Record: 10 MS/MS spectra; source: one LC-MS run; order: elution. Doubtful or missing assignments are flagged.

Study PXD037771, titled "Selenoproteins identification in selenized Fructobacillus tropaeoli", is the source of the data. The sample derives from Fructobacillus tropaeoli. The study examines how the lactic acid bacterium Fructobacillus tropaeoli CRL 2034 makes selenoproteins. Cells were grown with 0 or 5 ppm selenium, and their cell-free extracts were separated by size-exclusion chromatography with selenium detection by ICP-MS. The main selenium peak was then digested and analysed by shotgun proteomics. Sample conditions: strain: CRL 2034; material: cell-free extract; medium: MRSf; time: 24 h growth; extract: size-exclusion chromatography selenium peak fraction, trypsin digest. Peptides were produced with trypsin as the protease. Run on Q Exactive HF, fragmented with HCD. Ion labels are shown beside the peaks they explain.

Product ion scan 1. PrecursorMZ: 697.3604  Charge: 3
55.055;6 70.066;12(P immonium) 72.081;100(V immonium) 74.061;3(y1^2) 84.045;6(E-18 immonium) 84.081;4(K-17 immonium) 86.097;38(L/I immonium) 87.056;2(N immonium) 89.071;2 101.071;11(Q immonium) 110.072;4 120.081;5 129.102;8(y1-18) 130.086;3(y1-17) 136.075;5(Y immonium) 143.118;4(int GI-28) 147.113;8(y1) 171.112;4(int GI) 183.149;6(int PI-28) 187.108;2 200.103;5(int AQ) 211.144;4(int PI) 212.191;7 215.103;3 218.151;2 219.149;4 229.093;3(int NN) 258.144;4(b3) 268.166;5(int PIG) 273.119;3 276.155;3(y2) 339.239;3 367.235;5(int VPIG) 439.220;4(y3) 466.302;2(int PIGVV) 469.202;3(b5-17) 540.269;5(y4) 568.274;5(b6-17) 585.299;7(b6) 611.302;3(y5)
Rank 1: SGINNVPIGVVAQNDATYEK selected as M+1, 0.85 / another sequence or form, 0.15
Organism: Fructobacillus tropaeoli | Measured neutral mass: 2089.059 Da (M+1 peak)

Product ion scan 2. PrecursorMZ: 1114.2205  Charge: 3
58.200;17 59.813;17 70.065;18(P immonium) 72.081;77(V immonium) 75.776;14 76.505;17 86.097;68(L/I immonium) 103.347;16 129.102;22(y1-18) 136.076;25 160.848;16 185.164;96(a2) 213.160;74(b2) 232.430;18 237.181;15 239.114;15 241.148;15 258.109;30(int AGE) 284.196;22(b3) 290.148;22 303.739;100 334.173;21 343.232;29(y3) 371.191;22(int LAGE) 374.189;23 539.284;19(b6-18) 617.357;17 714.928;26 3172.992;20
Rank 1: VLAGESFPADGTVLSGSSQVDESLM(ox)TGESKPVK selected as M+2, 0.60 / another sequence or form, 0.40
Measured neutral mass: 3339.640 Da (M+2 peak)

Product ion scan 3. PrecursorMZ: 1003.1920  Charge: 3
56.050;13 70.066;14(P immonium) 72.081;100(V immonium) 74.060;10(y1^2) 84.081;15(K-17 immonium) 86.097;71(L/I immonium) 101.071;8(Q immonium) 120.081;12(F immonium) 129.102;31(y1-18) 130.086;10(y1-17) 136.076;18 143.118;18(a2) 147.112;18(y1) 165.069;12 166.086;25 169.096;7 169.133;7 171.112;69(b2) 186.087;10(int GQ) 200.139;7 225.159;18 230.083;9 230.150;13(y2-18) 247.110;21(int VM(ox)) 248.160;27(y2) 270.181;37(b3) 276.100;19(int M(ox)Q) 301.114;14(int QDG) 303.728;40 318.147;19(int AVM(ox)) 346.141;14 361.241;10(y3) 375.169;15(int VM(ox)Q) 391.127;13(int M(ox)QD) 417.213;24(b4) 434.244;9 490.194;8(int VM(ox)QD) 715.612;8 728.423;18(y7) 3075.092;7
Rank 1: VAVM(ox)QDGQVLEEGSTLDIFTKPQAALTK selected as M+2, 0.90
Measured neutral mass: 3006.554 Da (M+2 peak)

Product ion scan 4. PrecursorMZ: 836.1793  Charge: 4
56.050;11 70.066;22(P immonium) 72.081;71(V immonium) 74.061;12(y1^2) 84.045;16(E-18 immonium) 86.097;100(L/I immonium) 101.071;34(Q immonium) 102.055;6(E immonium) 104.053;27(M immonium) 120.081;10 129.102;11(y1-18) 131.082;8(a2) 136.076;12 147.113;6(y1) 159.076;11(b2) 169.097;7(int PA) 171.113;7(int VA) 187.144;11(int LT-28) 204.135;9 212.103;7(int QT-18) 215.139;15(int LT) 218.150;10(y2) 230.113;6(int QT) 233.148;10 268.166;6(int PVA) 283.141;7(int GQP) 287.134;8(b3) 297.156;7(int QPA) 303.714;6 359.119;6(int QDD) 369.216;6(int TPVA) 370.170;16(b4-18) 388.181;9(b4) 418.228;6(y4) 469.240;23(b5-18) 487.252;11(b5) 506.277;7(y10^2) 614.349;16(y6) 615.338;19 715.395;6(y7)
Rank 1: SAQTVVAAETMVQDDVTALTLGQPAQTPVAEAK selected as M+1, 0.90
Organism: Fructobacillus tropaeoli | Measured neutral mass: 3340.688 Da (M+1 peak)

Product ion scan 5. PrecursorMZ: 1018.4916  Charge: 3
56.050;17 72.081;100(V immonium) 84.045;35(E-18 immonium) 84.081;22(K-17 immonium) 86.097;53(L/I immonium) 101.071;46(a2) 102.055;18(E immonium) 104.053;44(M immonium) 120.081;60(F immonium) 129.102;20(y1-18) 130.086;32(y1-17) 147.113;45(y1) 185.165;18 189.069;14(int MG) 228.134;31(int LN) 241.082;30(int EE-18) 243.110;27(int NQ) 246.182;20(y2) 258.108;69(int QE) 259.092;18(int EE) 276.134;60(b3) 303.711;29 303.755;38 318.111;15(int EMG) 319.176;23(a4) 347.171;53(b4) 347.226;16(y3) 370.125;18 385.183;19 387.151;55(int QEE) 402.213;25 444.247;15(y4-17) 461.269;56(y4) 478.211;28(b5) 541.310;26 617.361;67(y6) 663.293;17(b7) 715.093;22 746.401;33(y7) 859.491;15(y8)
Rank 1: AGFAMGQGQSLNQVQEEMGMVIEGVNTVK selected as M+1, 0.90
Organism: Fructobacillus tropaeoli | Measured neutral mass: 3052.453 Da (M+1 peak)

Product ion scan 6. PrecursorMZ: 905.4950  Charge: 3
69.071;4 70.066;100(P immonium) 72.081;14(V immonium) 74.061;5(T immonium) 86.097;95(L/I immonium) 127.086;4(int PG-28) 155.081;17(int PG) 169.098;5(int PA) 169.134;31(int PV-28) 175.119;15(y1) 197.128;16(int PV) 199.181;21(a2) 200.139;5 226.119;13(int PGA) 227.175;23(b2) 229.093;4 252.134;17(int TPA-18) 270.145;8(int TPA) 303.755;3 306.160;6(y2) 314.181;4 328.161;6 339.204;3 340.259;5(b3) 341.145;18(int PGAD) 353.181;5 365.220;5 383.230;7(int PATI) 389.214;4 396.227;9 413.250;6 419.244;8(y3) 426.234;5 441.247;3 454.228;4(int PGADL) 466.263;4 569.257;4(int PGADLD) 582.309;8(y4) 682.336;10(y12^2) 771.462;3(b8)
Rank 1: LILSSGVTPATIPVPGADLDNVYLMR selected as M+2, 0.85 / another sequence or form, 0.15
Measured neutral mass: 2713.463 Da (M+2 peak)

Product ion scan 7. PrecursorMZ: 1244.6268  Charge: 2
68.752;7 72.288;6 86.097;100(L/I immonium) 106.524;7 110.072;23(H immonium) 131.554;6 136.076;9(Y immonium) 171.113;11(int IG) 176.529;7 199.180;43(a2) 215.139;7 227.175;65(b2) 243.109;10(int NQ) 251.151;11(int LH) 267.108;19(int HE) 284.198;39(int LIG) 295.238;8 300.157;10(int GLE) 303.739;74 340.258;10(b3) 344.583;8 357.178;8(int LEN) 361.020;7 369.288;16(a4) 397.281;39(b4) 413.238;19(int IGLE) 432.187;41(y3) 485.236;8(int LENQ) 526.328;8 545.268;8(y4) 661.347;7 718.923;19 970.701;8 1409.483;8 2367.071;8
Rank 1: LLIGLENQLNTNDLNNYLHEF selected as M+1, 0.30 / LLIGLEN(deam)QLNTNDLNNYLHEF, 0.10 / LLIGLENQLN(deam)TNDLNNYLHEF, 0.10 / LLIGLENQLNTNDLN(deam)NYLHEF, 0.10 / another sequence or form, 0.40
Measured neutral mass: 2487.239 Da (M+1 peak)

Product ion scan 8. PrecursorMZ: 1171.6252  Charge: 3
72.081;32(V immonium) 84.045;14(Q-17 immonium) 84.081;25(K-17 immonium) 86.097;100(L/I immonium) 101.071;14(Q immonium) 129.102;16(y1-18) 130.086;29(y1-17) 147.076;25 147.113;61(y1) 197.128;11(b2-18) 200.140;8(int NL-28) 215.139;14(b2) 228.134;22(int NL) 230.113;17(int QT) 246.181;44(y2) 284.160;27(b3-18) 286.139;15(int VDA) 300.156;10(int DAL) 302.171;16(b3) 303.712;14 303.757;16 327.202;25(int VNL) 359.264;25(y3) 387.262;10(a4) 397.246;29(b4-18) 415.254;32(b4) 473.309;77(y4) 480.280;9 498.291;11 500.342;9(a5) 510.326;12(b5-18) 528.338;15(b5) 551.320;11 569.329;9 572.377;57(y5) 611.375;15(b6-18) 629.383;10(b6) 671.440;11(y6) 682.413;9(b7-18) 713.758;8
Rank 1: LTSLLTAQTISDADQGGLVDALTQGADNAVVNLVK selected as M+1, 0.85 / another sequence or form, 0.15
Organism: Fructobacillus tropaeoli | Measured neutral mass: 3511.854 Da (M+1 peak)

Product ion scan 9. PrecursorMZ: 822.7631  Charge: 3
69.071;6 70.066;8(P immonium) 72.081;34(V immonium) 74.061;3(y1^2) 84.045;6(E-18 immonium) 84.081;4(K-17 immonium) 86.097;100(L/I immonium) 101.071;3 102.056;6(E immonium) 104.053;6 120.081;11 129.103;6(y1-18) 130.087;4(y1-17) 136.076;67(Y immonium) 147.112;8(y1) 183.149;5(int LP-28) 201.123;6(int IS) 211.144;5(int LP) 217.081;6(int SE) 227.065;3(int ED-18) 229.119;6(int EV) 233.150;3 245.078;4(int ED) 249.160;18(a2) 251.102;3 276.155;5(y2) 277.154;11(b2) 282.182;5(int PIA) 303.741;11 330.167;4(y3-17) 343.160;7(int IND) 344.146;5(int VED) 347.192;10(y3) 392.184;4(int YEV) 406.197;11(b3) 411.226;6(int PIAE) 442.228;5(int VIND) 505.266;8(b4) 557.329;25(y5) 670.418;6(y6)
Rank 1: IYEVINDIVEDYISELPIAEK selected as M+1, 0.90
Organism: Fructobacillus tropaeoli | Measured neutral mass: 2465.267 Da (M+1 peak)

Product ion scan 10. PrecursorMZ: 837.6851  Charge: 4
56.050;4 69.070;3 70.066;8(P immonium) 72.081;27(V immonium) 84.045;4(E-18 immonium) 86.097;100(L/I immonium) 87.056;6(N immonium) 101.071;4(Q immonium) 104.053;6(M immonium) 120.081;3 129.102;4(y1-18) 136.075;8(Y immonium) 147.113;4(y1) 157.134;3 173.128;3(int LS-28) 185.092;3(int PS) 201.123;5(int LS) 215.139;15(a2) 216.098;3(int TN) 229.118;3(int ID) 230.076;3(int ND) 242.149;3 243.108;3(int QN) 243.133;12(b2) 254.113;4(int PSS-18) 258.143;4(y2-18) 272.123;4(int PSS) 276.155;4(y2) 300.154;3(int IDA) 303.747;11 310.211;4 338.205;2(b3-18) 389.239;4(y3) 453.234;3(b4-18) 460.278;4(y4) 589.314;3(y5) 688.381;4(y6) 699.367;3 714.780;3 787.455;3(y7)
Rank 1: EIIDAGYQNLSLAPSSLTNVMNDIVVEAIEK selected as M+1, 0.85 / another sequence or form, 0.15
Organism: Fructobacillus tropaeoli | Measured neutral mass: 3346.711 Da (M+1 peak)